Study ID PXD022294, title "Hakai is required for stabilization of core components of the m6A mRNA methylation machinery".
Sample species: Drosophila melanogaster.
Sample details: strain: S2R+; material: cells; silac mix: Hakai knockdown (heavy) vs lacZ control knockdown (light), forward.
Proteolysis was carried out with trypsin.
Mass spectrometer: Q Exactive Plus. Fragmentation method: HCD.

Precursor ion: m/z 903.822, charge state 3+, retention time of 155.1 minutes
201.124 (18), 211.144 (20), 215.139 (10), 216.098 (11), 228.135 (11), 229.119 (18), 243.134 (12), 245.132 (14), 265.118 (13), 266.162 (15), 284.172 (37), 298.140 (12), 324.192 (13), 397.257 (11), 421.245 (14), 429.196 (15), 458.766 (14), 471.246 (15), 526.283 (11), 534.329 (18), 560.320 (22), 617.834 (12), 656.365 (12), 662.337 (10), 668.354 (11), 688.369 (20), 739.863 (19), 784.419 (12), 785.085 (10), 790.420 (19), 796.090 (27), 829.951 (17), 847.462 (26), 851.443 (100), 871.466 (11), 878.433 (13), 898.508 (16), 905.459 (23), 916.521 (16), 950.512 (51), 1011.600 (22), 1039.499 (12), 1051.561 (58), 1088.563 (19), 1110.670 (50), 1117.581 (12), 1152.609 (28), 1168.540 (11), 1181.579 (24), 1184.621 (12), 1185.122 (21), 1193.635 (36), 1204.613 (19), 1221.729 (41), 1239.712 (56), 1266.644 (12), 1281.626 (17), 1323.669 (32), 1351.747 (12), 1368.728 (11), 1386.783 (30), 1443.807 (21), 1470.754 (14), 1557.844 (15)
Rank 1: (-17.03)-QVLPILNHLVEFGNTTVYQYIHK
ID confidence: 99%
Modified residues: cyclisation to pyroglutamate on the N-terminus
Chemical formula: C128H193N31O34
Backbone bonds with an ion: 16 of 22
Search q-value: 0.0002
Protein: CDK5RAP3 protein homolog (CG30291, Q95SK3)
Residues: 214-236
Precursor neutral mass: 2708.444 Da
Order taken from the database: Q1-L3, L6-H8, Y18-Q19, H22-K23
Identified fragments:
y6+	851.443
y8+	1051.561
b11+	1239.712
y7+	950.512
b10+	1110.670
y2+	284.172
y20++	1193.635
y11+	1323.669
b12+	1386.783
y9+	1152.609
y20+++	796.090
y4+	560.320
b9+	1011.600
y20-NH3++	1185.122
b13+	1443.807
int. LP	211.144
y18++	1088.563
int. VE	229.119
int. TV	201.124
b5+	534.329
b15++	829.951
b8+	898.508
b14+	1557.844
y2-H2O+	266.162
b4+	421.245
b3+	324.192
y20-H2O++	1184.621
y10+	1266.644
b16-H2O++	871.466
y3+	397.257
int. NT	216.098
y8++	526.283
int. LN	228.135
y11++	662.337